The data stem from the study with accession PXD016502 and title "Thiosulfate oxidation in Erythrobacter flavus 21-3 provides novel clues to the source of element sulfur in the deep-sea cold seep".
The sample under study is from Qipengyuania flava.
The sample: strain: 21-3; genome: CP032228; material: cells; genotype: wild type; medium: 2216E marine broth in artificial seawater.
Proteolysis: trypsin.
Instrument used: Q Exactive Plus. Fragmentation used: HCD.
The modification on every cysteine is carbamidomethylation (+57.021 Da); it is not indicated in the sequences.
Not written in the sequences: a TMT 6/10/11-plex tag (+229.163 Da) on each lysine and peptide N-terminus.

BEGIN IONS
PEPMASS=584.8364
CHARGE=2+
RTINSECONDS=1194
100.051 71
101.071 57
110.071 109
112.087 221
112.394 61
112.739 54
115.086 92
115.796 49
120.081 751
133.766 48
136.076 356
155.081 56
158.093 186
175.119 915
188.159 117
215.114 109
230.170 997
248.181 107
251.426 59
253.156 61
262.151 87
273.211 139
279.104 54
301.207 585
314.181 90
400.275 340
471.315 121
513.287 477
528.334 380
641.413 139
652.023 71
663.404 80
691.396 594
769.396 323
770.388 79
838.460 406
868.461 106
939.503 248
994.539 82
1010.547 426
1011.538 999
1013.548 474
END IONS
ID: AVAGYFVGR
Confidence in the match: 0.99
Modified residues: only the fixed ones; Theoretical neutral mass: 1167.6603 Da; Bonds covered: 7 of 8; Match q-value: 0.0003; Protein's organism: Qipengyuania flava; Measured neutral mass: 1167.658 Da; Order taken from the database: V7-G8
Labelled peaks: 230.170 whole tag; 175.119 y(1); 120.081 imm(F); 691.396 b(5); 301.207 b(1); 838.460 b(6); 528.334 b(4); 136.076 imm(Y); 400.275 b(2); 769.396 y(7); 112.087 imm(R-NH3); 158.093 y(1)-NH3; 273.211 a(1); 471.315 b(3); 215.114 y(2)-NH3; 868.461 y(8); 314.181 y(3)-NH3; 663.404 a(5)